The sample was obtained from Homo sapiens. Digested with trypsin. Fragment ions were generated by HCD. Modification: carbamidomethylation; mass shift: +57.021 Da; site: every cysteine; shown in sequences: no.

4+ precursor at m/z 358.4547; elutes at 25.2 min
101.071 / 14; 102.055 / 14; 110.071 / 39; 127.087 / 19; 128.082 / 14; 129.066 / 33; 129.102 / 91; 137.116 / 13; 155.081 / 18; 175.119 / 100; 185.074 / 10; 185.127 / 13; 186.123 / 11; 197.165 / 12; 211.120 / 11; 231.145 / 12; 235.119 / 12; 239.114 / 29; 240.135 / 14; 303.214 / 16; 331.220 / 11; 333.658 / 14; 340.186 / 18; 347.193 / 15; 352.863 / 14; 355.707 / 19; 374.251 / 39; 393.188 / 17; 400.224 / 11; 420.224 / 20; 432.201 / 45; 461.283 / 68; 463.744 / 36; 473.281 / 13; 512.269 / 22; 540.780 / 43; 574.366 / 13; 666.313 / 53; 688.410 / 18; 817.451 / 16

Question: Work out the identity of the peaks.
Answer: y1 +R = 175.119, y2 +K = 303.214, y3 +A = 374.251, y4 +S = 461.283, y4++ = 231.145, y5 +L = 574.366, y6 +N = 688.410, y7 +E = 817.451, y8++ +K = 473.281, y7-H2O++ = 400.224, b3-NH3 = 340.186, b4-NH3++ = 235.119, E immonium = 102.055

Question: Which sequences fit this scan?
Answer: KLDEKENLSAKR - very strong

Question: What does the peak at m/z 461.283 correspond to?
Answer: m/z: 461.283 | Ion: y4 | Description: the last 4 residues (SAKR), charge 1+